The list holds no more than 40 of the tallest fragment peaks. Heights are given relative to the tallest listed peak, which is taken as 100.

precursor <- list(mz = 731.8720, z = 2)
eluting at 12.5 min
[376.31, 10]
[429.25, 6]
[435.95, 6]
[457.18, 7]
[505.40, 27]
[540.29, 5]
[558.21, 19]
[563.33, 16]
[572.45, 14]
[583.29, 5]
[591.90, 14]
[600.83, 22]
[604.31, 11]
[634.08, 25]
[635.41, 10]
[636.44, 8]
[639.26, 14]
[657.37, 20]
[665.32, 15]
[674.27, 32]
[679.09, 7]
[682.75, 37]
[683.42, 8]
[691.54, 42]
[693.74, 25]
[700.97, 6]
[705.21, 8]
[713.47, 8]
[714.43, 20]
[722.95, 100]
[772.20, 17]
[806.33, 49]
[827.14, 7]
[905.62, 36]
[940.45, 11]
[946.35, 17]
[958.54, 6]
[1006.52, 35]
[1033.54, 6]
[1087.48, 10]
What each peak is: y1 = 376.31, y2 = 505.40, y3 = 604.31, y4 = 691.54, y5 = 806.33, y6 = 905.62, y7 = 1006.52, y8^2+ = 572.45, y9^2+ = 600.83, y10^2+ = 674.27, b4 = 457.18, b5 = 558.21, b6 = 657.37, b7 = 772.20, b9 = 958.54, b10 = 1087.48, y8-H2O^2+ = 563.33, y9-H2O^2+ = 591.90, b5-H2O = 540.29, b6-H2O = 639.26, b9-H2O = 940.45, a4 = 429.25, parent-H2O^2+ = 722.95
Proposed peptide: DFGHTVDSVEK(tmt)
Conf.: 99%
PTMs: a TMT 6/10/11-plex tag on K11
Precursor mass error: -0.6 ppm
Share of listed intensity explained: 71%
Bond coverage: 10 of 10
Precursor neutral mass: 1461.729 Da

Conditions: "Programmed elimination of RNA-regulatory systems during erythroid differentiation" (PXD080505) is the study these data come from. Species in the dataset: Homo sapiens and Mus musculus. Sample conditions: material: sorted blood reticulocytes; method: TMT multiplexed, SPS-MS3 with FAIMS; fraction: BPRP fraction 04. The protease here was trypsin. Note that fragmentation was by CID. Low-resolution MS/MS; allow 0.5 m/z on fragment masses.